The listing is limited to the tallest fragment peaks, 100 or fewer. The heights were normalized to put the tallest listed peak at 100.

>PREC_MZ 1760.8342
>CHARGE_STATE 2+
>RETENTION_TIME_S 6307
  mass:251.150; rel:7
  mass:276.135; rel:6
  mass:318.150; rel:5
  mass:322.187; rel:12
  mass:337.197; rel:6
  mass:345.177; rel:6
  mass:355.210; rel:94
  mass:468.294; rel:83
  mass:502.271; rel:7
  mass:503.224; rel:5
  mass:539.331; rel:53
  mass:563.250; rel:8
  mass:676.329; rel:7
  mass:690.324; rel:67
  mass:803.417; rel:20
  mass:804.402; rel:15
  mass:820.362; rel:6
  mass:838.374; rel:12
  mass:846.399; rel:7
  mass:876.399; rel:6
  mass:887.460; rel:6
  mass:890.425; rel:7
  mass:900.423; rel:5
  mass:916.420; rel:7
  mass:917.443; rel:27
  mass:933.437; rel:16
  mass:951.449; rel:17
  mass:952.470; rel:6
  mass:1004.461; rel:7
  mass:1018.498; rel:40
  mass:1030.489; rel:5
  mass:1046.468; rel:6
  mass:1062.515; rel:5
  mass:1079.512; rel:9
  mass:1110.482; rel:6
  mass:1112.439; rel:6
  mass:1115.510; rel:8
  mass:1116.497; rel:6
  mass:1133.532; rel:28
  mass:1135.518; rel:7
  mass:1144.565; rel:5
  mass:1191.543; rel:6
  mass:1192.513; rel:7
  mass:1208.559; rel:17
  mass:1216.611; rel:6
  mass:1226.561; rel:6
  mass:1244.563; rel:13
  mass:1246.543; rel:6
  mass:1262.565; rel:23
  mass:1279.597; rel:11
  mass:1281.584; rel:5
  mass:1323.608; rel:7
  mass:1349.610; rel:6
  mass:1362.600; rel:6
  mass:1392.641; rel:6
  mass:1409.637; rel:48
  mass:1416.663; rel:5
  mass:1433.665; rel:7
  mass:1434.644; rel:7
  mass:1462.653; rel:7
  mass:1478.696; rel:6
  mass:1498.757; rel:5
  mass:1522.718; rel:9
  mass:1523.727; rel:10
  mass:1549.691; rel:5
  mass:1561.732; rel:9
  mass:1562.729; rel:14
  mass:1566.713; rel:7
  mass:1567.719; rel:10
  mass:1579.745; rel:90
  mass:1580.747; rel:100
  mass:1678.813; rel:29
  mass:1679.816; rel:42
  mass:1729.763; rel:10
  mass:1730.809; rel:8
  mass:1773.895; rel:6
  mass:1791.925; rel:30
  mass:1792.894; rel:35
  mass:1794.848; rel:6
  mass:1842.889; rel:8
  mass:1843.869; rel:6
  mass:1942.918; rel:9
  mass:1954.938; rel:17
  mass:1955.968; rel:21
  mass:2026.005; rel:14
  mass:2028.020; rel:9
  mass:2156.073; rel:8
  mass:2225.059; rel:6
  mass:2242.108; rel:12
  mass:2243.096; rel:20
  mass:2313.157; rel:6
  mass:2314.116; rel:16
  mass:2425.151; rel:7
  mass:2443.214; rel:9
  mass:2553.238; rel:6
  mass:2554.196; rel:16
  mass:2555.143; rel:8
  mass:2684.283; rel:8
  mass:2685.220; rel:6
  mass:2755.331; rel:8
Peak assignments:
ion	m/z
y3	355.21
y4	468.29
y5	539.33
y6	690.32
y7	803.42
y8	917.44
y9	1018.50
y10	1133.53
y11	1262.57
y12	1409.64
y13	1522.72
y14	1579.75
y15	1678.81
y16	1791.93
y17	1954.94
y18	2026.01
y20	2242.11
b2	276.14
b8	838.37
b9	951.45
b10	1079.51
b11	1208.56
b12	1279.60
b15	1566.71
b16	1729.76
b17	1842.89
y3-H2O	337.20
y8-NH3	900.42
y10-H2O	1115.51
y10-NH3	1116.50
y11-H2O	1244.56
y14-H2O	1561.73
y14-NH3	1562.73
y16-H2O	1773.90
y16-H2O++	887.46
y20-NH3	2225.06
y22-NH3	2425.15
b5-H2O	503.22
b8-H2O	820.36
b9-H2O	933.44
b11-CH4SO	1144.57
b11-NH3	1191.54
b13-NH3	1349.61
b15-NH3	1549.69
int IH	251.15
int AVM[Oxidation]	318.15
int AIH	322.19
int SSAV	345.18
y13 iso1	1523.73
b15 iso1	1567.72
y14 iso1	1580.75
y15 iso1	1679.82
y20 iso1	2243.10
Ranked matches:
- FQSSAVM[Oxidation]ALQEASEAYLVGLFEDTNLC[Trioxidation]AIHAK: 90%
Mods: oxidation on M7 and trioxidation on C27 | Theoretical neutral mass: 3519.6538 Da | Precursor mass error: +0.0 ppm | Explained intensity: 75% | Backbone bonds with an ion: 22 of 31 | Protein match: Histone H3.2 (H3C15, Q71DI3) | Protein's organism: Homo sapiens | Observed mass: 3519.654 Da | Stretches of unproven order: F1-Q2, S3-A8, S13-E14, H30-K32

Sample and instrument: The sample is from Homo sapiens. Experimental condition: material: cells; extract: anti-Flag immunoprecipitation. The peptides come from proteins digested with trypsin. Run on Q Exactive HF, fragmented with HCD.